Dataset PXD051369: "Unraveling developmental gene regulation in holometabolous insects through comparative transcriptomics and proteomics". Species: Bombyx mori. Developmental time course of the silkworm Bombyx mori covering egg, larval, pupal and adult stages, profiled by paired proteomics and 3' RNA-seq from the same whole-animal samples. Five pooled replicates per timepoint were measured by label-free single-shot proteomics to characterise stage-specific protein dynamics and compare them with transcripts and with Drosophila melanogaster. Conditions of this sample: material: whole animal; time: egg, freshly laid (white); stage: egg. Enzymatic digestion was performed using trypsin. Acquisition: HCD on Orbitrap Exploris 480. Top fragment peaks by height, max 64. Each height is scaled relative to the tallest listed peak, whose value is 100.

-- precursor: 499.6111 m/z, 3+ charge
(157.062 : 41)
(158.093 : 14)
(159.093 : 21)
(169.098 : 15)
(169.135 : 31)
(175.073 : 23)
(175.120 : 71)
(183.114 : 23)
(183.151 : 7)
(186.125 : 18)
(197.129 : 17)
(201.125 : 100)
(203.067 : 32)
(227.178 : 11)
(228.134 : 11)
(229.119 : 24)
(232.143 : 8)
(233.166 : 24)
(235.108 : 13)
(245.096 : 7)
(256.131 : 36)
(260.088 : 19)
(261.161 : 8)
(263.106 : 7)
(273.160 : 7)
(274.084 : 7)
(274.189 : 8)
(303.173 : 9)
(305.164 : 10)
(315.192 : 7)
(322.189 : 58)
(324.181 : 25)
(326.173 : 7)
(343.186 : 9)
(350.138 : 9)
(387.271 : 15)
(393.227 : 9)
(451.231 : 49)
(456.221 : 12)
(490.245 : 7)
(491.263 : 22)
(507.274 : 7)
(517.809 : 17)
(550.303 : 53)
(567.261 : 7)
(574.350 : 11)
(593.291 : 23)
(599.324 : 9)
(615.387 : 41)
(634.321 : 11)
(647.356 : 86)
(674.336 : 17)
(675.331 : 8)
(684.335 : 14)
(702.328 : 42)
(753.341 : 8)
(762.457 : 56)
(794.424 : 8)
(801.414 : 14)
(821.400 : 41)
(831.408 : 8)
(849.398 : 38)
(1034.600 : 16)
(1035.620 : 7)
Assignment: SDFLSK[+58.0055]FNILVR (65%); anything else (35%)
Measured neutral mass: 1495.811 Da
Matched peaks: y(1)-NH3 at 158.093, a(2) at 175.073, y(1) at 175.120, b(2) at 203.067, y(2) at 274.189, b(3) at 350.138, y(3) at 387.271, y(8)++ at 517.809, y(9)++ at 574.350, y(8) at 1034.600